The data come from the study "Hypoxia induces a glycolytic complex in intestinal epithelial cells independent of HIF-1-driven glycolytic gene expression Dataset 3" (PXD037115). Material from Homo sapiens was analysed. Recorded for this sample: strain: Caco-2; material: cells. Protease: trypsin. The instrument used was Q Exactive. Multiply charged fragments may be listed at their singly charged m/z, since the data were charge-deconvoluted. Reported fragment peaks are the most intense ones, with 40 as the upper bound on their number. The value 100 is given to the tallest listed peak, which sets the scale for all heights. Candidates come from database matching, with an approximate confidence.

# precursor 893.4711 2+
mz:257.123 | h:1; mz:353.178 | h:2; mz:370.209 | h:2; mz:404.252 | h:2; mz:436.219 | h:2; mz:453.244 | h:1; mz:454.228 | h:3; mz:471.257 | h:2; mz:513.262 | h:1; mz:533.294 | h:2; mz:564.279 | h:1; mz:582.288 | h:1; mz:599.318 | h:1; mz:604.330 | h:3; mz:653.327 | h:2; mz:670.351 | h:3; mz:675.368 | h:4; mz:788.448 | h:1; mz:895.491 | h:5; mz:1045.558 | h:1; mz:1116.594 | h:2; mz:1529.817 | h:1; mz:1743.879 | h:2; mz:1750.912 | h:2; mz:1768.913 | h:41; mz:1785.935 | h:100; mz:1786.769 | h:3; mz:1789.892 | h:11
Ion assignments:
- y3, 404.252
- y4, 533.294
- y5, 604.330
- y6, 675.368
- y7, 788.448
- y9, 1045.558
- y10, 1116.594
- y14, 1529.817
- b2, 257.123
- b3, 370.209
- b4, 471.257
- b5, 599.318
- b6, 670.351
- b3-NH3, 353.178
- b4-H2O, 453.244
- b4-NH3, 454.228
- b5-NH3, 582.288
- b6-NH3, 653.327
- p, 1785.935
Interpretation: QQLTQAAQELAAEKEK
Confidence: confident, 99%
Other possibilities: none found
Monoisotopic mass: 1784.9268 Da
Precursor mass error: +0.5 ppm
Share of listed intensity explained: 66%
Cleavages seen: 11 of 15
Protein: Early endosome antigen 1 (EEA1, Q15075)
Organism: Homo sapiens
Observed mass: 1784.928 Da
Specificity: one end was not made by the enzyme
Residues the ladder does not order: Q8-E9, K14-K16